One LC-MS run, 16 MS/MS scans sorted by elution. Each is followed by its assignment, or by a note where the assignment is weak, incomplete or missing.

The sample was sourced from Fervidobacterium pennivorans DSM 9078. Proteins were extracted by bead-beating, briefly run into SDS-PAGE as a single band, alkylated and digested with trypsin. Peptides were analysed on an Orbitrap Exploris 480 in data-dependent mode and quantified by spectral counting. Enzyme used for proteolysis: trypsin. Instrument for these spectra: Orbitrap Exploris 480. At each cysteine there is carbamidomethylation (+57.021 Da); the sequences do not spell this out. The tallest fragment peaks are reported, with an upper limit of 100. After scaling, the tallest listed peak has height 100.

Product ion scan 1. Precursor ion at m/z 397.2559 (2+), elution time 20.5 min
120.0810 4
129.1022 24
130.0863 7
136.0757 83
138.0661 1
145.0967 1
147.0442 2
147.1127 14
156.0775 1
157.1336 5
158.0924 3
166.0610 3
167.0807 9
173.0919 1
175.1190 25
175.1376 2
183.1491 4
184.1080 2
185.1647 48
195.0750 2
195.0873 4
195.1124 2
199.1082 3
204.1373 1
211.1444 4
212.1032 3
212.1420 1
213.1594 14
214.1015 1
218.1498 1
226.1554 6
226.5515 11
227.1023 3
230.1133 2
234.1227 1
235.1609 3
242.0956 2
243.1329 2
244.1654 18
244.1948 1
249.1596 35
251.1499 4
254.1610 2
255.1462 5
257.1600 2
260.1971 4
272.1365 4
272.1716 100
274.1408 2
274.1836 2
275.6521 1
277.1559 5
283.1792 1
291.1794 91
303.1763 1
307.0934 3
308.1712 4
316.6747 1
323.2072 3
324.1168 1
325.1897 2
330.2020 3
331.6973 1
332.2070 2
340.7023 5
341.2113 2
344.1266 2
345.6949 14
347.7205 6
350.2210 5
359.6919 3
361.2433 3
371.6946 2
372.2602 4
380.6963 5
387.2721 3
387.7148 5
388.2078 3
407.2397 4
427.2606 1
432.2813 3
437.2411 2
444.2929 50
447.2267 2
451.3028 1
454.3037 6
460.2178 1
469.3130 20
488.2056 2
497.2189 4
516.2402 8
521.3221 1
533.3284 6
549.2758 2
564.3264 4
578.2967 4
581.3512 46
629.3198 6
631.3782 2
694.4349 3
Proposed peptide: VIHGIVR (prob. 95%)
Interpreted peaks: 175.1190 is y1, 274.1836 is y2, 387.2721 is y3, 444.2929 is y4, 581.3512 is y5, 291.1794 is y5++, 694.4349 is y6, 347.7205 is y6++, 213.1594 is b2, 350.2210 is b3, 407.2397 is b4, 158.0924 is y1-NH3, 257.1600 is y2-NH3, 564.3264 is y5-NH3, 332.2070 is b3-H2O, 185.1647 is a2, 308.1712 is internal-IHG

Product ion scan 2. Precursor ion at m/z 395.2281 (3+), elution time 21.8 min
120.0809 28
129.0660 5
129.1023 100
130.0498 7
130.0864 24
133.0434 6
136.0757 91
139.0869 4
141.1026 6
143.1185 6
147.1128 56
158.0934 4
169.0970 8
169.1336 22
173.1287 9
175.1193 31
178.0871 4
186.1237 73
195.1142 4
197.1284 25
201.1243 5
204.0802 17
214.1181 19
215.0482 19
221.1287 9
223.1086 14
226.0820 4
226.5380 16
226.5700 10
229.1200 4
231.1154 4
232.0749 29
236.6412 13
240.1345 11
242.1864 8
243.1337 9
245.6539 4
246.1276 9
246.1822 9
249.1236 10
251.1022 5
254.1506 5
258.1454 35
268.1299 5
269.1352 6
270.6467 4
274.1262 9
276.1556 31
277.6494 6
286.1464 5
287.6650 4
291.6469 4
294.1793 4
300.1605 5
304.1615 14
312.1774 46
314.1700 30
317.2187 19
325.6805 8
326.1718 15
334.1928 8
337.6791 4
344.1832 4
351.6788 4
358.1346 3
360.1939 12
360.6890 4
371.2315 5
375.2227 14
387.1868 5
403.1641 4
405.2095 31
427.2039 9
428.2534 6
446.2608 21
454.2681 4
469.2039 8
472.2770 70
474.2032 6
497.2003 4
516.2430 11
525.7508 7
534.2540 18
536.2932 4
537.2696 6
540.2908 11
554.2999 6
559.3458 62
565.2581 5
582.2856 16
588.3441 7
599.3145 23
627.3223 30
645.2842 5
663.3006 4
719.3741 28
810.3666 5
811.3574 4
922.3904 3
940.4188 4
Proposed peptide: LKENNLPVEK (prob. 98%)
Interpreted peaks: 147.1128 is y1, 276.1556 is y2, 375.2227 is y3, 472.2770 is y4, 236.6412 is y4++, 242.1864 is b2, 371.2315 is b3, 599.3145 is b5, 300.1605 is b5++, 129.1023 is y1-H2O, 130.0864 is y1-NH3, 258.1454 is y2-H2O, 454.2681 is y4-H2O, 582.2856 is b5-NH3, 291.6469 is b5-NH3++, 326.1718 is internal-PVE, 358.1346 is internal-ENN

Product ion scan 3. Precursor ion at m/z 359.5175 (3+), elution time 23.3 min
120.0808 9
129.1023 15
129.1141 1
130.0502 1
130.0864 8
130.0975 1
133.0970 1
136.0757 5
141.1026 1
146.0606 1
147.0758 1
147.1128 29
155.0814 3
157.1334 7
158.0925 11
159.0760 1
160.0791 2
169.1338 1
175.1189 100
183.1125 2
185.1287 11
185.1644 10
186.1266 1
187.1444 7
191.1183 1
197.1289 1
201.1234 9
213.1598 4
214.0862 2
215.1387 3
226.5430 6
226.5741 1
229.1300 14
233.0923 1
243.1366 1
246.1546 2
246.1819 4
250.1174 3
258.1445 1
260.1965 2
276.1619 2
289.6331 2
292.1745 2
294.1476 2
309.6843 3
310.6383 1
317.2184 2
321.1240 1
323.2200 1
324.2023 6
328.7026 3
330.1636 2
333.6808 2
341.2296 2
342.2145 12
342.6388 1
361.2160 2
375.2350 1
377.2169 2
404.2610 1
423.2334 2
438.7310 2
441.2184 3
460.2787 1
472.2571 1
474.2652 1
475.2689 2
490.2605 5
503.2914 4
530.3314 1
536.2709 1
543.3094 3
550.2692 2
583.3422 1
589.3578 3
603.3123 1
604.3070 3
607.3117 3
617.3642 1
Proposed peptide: unknown

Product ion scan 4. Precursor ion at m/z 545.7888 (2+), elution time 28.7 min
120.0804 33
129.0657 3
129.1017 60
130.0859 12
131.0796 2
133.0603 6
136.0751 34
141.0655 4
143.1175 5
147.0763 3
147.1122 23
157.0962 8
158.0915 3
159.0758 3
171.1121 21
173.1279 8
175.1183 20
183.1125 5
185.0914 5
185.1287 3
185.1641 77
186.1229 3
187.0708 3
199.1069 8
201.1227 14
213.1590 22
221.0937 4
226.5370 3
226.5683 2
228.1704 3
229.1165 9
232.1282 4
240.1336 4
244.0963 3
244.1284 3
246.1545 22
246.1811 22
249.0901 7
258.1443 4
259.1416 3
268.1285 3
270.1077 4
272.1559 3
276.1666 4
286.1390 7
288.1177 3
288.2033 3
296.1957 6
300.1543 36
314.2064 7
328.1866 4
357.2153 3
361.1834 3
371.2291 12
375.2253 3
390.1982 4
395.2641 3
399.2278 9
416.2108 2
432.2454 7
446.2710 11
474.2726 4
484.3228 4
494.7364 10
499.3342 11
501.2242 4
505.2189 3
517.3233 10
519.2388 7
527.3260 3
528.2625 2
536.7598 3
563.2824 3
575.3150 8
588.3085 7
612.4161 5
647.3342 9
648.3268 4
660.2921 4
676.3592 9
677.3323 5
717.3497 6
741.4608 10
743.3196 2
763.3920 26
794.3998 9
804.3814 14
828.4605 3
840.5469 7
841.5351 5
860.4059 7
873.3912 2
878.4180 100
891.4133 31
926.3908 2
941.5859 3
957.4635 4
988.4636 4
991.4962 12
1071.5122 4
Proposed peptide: unknown

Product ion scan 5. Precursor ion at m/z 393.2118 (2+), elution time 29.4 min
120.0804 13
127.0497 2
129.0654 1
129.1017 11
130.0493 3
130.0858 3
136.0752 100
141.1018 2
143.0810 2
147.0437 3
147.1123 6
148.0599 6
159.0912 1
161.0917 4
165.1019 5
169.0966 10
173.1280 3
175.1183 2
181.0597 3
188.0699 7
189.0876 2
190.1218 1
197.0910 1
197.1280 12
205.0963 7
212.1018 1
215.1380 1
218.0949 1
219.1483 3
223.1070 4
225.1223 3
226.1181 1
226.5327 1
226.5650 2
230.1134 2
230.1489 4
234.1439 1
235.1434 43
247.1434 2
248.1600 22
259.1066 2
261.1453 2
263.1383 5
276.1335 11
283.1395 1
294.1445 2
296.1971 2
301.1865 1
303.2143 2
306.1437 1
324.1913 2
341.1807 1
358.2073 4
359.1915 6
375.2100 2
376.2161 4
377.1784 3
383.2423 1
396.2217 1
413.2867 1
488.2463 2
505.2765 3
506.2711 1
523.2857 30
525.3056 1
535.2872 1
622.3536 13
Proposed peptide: none found

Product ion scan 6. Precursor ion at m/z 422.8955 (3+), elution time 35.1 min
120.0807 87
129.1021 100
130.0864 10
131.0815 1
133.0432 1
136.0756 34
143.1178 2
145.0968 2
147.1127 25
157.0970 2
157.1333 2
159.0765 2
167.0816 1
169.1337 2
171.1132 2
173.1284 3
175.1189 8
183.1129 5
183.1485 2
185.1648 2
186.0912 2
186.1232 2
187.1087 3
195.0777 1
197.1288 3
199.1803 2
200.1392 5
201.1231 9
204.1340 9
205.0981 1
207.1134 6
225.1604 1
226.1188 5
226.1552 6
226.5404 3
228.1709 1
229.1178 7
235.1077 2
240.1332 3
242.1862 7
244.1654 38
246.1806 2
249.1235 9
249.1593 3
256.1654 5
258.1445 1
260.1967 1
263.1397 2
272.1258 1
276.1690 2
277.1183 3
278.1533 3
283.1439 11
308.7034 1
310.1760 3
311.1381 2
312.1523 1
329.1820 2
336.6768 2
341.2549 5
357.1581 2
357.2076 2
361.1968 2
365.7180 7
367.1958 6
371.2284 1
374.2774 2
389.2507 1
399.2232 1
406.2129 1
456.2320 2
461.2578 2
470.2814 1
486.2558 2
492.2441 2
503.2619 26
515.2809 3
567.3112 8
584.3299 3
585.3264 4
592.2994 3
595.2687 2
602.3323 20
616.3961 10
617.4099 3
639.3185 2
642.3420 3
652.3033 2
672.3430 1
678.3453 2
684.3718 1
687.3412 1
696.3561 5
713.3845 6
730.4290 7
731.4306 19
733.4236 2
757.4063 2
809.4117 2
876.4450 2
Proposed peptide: FYAKEIGVDPK (prob. 70%)
Interpreted peaks: 147.1127 is y1, 244.1654 is y2, 515.2809 is y5, 258.1445 is y5++, 757.4063 is y7, 311.1381 is b2, 639.3185 is b5, 809.4117 is b7, 129.1021 is y1-H2O, 130.0864 is y1-NH3, 226.1552 is y2-H2O, 283.1439 is a2, 272.1258 is internal-GVD, 312.1523 is internal-VDP, 329.1820 is internal-AKE, 371.2284 is internal-KEI, 399.2232 is internal-EIGV, 492.2441 is internal-YAKE, 120.0807 is Imm-F, 136.0756 is Imm-Y

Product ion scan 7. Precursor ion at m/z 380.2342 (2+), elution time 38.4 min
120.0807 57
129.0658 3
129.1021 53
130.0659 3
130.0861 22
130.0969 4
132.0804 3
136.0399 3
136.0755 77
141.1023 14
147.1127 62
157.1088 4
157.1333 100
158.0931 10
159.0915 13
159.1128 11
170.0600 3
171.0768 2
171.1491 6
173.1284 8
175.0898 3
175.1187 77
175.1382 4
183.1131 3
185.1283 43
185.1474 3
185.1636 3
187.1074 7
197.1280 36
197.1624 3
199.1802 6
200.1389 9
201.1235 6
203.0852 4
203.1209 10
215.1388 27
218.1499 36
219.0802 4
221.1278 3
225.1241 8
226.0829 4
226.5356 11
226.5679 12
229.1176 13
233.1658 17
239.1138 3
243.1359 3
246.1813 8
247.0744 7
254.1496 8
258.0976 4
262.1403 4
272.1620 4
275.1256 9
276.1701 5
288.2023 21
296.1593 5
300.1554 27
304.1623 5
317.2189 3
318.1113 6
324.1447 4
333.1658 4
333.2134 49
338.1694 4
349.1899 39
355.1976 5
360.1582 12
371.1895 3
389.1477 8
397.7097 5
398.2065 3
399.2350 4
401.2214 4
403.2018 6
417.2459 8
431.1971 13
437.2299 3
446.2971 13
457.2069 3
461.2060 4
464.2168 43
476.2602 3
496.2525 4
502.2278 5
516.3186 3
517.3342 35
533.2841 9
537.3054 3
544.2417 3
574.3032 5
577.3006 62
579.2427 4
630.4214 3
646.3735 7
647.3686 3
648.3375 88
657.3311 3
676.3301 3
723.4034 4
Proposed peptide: ELAISVK (prob. 90%)
Interpreted peaks: 147.1127 is y1, 246.1813 is y2, 333.2134 is y3, 446.2971 is y4, 517.3342 is y5, 630.4214 is y6, 243.1359 is b2, 129.1021 is y1-H2O, 130.0861 is y1-NH3, 225.1241 is b2-H2O, 296.1593 is b3-H2O, 215.1388 is a2

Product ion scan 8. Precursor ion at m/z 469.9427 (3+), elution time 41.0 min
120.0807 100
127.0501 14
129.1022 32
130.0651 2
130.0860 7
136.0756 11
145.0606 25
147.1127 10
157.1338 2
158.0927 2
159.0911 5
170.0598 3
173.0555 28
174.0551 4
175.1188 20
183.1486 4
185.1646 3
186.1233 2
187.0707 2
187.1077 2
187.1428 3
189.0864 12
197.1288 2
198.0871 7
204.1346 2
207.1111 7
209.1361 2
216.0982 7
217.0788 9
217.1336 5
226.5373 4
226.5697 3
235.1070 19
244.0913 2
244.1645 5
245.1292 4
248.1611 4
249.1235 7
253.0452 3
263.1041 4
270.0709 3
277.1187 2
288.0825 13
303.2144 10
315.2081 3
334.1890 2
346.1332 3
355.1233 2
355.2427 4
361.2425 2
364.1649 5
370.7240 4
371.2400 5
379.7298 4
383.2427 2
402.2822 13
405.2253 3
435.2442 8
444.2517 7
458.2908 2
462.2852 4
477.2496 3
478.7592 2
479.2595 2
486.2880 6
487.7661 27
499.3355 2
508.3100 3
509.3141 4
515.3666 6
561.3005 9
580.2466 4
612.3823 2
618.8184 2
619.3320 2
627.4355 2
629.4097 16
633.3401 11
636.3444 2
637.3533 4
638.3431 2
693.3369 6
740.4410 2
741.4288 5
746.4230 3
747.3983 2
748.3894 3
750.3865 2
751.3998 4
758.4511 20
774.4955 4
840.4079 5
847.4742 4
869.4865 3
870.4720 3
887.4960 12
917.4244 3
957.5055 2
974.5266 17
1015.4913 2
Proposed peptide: KVPHVTIGVLCGK (prob. 90%)
Interpreted peaks: 147.1127 is y1, 204.1346 is y2, 364.1649 is y3, 477.2496 is y4, 633.3401 is y6, 746.4230 is y7, 847.4742 is y8, 462.2852 is b4, 129.1022 is y1-H2O, 130.0860 is y1-NH3, 186.1233 is y2-H2O, 187.1077 is y2-NH3, 758.4511 is b7-NH3, 379.7298 is b7-NH3++
Likely also present: DGDFSEENLVKR (3+), giving 173.0555 is b2, 175.1188 is y1, 288.0825 is b3, 303.2144 is y2, 402.2822 is y3, 515.3666 is y4, 629.4097 is y5, 887.4960 is y7, 974.5266 is y8

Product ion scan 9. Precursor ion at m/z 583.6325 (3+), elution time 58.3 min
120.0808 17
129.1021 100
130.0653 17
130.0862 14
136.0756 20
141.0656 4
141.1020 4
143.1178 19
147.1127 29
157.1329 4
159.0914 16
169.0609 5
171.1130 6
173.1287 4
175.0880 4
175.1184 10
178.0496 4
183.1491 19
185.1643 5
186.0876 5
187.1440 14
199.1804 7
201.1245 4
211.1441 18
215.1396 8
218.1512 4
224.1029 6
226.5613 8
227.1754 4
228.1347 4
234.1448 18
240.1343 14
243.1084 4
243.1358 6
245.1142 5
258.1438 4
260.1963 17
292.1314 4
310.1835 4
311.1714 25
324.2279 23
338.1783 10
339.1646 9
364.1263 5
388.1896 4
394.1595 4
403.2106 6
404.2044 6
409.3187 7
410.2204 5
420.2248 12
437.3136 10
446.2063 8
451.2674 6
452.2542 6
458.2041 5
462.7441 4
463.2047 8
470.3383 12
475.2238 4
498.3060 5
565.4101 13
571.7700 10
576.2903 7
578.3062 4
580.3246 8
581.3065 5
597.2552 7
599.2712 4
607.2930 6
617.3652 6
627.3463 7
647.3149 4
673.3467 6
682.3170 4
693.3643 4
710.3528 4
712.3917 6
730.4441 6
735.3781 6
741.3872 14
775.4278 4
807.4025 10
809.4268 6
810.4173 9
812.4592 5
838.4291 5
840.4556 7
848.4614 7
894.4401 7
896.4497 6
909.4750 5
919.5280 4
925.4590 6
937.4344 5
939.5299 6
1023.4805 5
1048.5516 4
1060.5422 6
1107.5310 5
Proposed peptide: unassigned

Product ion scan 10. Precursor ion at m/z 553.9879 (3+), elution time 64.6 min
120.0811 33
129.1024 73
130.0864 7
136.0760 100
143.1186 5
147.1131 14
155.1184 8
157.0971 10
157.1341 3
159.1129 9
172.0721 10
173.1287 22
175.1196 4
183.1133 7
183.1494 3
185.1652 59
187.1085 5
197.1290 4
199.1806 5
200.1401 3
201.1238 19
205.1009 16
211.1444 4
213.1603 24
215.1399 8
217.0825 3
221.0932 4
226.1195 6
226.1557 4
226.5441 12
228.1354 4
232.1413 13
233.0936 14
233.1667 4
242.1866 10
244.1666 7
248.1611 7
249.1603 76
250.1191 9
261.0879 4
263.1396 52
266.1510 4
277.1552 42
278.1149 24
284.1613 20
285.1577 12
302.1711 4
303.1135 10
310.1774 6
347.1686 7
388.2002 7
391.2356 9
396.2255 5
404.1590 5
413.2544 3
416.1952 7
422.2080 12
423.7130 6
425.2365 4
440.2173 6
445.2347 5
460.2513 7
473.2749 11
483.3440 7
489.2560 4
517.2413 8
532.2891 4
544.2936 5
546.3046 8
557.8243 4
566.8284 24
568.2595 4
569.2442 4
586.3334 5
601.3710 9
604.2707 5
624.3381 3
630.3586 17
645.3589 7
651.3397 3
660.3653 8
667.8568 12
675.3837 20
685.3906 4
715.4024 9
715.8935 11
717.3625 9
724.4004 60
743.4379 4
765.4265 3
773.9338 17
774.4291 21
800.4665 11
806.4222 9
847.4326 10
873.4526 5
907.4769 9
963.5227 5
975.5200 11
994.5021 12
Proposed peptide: none found

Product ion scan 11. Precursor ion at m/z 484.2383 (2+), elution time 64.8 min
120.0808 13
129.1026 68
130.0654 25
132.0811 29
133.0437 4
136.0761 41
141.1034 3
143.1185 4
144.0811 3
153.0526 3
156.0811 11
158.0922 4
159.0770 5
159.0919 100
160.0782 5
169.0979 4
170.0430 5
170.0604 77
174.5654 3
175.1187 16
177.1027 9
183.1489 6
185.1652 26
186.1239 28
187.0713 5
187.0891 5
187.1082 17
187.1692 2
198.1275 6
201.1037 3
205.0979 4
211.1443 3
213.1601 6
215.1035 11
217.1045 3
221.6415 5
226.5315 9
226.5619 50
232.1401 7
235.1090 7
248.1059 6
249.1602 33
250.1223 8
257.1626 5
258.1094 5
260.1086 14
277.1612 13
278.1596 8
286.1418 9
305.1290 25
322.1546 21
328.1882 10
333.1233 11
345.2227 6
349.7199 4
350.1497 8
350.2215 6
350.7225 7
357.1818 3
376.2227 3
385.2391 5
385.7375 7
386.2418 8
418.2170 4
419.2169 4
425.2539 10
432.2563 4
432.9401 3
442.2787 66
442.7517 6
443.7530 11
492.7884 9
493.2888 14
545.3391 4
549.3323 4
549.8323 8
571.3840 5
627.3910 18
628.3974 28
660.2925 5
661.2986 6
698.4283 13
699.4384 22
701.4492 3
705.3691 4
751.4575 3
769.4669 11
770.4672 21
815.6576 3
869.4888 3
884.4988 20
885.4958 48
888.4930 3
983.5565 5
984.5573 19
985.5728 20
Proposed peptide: no peptide assigned

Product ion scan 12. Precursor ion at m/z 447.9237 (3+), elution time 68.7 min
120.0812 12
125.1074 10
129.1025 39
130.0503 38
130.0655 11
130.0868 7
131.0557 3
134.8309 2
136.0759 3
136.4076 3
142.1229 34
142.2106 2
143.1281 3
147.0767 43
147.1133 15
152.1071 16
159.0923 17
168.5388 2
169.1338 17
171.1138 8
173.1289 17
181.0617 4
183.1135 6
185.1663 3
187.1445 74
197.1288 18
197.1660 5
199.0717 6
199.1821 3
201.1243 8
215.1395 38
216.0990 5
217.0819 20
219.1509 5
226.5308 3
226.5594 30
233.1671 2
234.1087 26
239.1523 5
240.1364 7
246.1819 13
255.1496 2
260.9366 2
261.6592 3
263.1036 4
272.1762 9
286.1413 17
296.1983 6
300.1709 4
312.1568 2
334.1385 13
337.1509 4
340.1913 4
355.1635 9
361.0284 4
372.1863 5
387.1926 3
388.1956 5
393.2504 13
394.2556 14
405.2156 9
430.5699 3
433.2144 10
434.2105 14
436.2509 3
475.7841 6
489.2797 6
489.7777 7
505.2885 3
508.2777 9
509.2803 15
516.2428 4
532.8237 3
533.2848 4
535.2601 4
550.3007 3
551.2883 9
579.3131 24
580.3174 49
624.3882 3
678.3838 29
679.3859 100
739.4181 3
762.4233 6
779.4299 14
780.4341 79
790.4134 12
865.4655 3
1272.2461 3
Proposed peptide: no reliable match

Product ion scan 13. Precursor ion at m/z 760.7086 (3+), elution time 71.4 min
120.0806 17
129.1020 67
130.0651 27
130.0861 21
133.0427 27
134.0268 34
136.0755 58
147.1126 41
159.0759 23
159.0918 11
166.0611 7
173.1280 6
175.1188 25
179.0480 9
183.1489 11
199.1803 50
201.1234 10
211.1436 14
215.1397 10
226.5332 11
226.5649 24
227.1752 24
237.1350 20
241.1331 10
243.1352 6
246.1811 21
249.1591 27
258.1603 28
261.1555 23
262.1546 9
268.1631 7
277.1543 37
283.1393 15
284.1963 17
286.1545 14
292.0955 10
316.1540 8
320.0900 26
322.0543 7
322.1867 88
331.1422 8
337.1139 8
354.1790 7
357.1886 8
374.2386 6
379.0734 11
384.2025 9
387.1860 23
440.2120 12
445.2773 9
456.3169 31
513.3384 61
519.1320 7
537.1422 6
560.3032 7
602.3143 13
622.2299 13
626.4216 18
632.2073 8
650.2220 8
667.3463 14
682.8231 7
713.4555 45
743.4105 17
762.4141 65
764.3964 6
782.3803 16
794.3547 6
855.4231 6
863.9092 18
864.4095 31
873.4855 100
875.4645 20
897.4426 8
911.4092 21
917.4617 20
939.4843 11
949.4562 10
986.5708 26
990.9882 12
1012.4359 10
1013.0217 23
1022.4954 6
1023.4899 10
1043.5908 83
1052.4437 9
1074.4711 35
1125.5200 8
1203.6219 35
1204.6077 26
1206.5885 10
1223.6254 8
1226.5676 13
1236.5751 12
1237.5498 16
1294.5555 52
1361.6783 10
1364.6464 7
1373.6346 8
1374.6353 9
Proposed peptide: no peptide assigned
Seems to contain ions of: IYYIPGQAFTIDDSKSSSMR (3+), giving 175.1188 is y1, 277.1543 is b2, 782.3803 is y7, 1012.4359 is y9, 1125.5200 is y10, 1226.5676 is y11, 1373.6346 is y12

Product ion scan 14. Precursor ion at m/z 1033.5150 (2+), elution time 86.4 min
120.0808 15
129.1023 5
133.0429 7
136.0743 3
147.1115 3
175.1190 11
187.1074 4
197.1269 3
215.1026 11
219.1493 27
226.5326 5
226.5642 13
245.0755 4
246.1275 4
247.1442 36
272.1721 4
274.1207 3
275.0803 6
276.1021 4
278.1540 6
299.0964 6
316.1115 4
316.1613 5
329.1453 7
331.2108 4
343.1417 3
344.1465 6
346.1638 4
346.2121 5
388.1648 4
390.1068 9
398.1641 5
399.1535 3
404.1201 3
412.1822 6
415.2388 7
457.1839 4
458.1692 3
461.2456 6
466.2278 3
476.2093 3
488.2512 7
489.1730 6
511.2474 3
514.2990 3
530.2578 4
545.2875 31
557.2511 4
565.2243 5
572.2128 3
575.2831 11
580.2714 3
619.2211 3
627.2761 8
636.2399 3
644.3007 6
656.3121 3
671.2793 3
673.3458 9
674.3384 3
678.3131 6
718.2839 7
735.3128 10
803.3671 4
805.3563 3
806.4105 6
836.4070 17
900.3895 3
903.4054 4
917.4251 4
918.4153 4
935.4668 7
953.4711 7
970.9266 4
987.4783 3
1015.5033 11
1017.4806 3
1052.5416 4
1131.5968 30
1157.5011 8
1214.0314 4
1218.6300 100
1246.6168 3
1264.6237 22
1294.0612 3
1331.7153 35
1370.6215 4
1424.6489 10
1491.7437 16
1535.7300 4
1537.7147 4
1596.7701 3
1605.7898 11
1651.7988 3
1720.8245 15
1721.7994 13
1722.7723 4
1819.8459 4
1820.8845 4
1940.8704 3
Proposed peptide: unidentified

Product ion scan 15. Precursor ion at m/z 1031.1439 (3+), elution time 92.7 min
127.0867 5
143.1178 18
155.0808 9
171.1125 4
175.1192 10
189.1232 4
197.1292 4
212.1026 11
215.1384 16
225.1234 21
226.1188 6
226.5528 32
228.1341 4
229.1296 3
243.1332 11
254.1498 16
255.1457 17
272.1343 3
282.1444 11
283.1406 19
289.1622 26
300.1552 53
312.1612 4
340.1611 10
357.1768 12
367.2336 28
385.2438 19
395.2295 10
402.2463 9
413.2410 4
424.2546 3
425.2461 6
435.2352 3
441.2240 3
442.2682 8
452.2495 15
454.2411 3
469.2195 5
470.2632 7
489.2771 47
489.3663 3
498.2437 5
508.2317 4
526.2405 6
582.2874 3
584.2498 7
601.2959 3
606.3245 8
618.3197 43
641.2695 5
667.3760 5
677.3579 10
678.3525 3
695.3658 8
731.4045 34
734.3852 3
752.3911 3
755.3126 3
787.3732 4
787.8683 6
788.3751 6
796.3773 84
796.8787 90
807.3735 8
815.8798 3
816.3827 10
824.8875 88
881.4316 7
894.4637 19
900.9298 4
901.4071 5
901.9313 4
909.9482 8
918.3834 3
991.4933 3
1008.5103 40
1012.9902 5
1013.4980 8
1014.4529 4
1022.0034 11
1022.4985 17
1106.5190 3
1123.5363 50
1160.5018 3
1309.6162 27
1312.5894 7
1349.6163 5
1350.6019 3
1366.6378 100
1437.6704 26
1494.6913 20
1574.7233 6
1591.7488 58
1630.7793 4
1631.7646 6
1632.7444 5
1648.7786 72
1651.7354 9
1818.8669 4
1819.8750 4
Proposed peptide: no reliable match
Seems to contain ions of: ELGIGPGAGWDNYIESINR (2+), giving 175.1192 is y1, 243.1332 is b2, 289.1622 is y2, 300.1552 is b3, 402.2463 is y3, 413.2410 is b4, 470.2632 is b5, 489.2771 is y4, 618.3197 is y5, 731.4045 is y6, 752.3911 is b9, 894.4637 is y7, 1008.5103 is y8, 1123.5363 is y9, 1309.6162 is y10, 1366.6378 is y11, 1437.6704 is y12, 1494.6913 is y13, 1591.7488 is y14, 1648.7786 is y15, 1818.8669 is y17

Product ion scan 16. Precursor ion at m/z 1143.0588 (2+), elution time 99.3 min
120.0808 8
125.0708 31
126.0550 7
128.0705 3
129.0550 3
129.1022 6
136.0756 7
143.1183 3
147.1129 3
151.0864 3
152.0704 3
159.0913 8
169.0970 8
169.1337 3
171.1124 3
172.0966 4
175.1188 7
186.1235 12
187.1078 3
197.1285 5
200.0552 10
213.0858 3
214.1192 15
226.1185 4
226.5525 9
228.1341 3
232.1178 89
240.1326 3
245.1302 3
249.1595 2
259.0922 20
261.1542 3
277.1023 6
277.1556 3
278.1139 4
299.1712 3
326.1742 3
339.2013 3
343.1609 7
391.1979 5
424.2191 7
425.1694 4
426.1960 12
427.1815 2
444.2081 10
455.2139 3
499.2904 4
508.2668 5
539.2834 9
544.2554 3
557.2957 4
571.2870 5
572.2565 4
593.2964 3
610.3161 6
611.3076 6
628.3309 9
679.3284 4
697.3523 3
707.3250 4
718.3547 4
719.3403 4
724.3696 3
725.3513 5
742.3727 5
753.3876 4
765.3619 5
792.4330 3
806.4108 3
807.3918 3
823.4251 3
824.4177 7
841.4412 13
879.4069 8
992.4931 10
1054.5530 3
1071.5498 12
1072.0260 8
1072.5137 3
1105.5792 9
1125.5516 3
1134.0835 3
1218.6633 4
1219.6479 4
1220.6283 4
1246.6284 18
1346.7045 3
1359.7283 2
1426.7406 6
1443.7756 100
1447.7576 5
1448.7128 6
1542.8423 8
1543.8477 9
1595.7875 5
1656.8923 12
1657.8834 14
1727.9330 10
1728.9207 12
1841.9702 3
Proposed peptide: IYNWADYIPEEVIQQFEK (prob. 55%)
Interpreted peaks: 147.1129 is y1, 679.3284 is y5, 792.4330 is y6, 1246.6284 is y10, 1359.7283 is y11, 277.1556 is b2, 391.1979 is b3, 129.1022 is y1-H2O, 753.3876 is y12-NH3++, 249.1595 is a2, 120.0808 is Imm-F, 136.0756 is Imm-Y, 159.0913 is Imm-W